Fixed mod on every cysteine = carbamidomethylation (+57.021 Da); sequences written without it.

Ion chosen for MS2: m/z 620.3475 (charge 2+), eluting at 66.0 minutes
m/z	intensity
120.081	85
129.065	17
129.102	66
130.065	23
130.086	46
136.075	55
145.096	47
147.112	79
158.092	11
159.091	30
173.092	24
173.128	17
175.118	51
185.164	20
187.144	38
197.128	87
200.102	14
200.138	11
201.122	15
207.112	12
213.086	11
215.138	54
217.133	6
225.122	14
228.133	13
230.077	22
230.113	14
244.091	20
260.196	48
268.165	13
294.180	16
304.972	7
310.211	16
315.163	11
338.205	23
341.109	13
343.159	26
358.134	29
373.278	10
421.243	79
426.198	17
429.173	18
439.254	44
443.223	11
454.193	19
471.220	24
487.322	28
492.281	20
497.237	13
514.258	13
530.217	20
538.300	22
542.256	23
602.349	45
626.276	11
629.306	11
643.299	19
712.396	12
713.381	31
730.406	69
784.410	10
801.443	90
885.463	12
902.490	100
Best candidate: [Gln->pyro-Glu]-QIITAQDNIIK [confident, 99%]
Modifications: cyclisation to pyroglutamate on the N-terminus
Formula: C55H94N14O18
Monoisotopic mass: 1238.6871 Da
Explained intensity: 68%
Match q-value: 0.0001
Protein match: Structural maintenance of chromosomes protein 2 (Smc2, Q8CG48)
Location: 880-890
Species: Mus musculus
Observed mass: 1238.680 Da
Peak assignments: 129.102 = y1-H2O, 130.086 = y1-NH3, 145.096 = int(TA-CO), 147.112 = y1, 173.092 = int(TA), 187.144 = int(IT-CO), 197.128 = a2, 200.102 = int(AQ), 200.138 = int(NI-CO), 207.112 = b2-H2O, 215.138 = int(IT), 225.122 = b2, 228.133 = int(NI), 230.077 = int(DN), 244.091 = int(QD), 260.196 = y2, 310.211 = a3, 338.205 = b3, 343.159 = int(DNI), 358.134 = int(QDN), 373.278 = y3, 421.243 = b4-H2O, 429.173 = int(AQDN), 439.254 = b4, 471.220 = int(QDNI), 487.322 = y4, 492.281 = b5-H2O, 602.349 = y5, 712.396 = y6-H2O, 713.381 = y6-NH3, 730.406 = y6, 784.410 = y7-NH3, 801.443 = y7, 885.463 = y8-NH3, 902.490 = y8

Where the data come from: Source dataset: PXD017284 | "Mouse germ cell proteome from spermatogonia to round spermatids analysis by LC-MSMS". Sample from Mus musculus. Experimental condition: material: male germ cells; fraction: fraction 3. Proteolytic enzyme: trypsin. Run on Q Exactive HF, fragmented with HCD.